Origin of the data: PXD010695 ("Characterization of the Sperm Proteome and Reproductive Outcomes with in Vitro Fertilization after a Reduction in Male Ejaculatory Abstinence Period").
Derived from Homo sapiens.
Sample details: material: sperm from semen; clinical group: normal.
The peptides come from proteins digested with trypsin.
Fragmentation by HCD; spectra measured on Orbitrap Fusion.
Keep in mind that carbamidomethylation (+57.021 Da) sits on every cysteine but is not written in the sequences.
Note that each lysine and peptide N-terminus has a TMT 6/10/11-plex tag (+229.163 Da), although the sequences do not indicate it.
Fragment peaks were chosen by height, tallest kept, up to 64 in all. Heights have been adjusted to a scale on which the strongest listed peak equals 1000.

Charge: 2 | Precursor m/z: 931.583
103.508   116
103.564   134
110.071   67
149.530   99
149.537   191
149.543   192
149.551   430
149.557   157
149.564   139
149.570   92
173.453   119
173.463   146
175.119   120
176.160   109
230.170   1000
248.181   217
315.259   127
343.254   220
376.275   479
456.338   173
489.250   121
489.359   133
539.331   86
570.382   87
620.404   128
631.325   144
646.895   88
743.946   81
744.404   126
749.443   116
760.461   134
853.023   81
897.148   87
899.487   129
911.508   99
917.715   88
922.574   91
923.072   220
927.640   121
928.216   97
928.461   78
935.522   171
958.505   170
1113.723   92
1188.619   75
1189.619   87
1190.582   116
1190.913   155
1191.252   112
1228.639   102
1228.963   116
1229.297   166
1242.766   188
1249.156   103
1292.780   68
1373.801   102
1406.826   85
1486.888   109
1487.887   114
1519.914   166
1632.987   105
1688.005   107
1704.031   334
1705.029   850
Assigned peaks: y1 +K (376.275); y2 +L (489.359); y3 +M (620.404); y4 +E (749.443); y5 +W (935.522); y6 +K (1292.780); y6^2+ (646.895); y7 +N (1406.826); y8 +L (1519.914); y8^2+ (760.461); b1 +I (343.254); b2 +L (456.338); b3 +N (570.382); b4 +K (927.640); b5 +W (1113.723); b6 +E (1242.766); b7 +M (1373.801); b8 +L (1486.888); b8^2+ (743.946); a1 (315.259); prec-H2O^2+ (922.574); prec-NH3^2+ (923.072); tag ion (230.170); b8 iso1 (1487.887)
Rank 1: ILNKWEMLK
Confidence: 0.99
Monoisotopic mass: 1861.1468 Da | Bonds covered: 8 of 8 | Observed mass: 1861.151 Da | Order taken from the database: none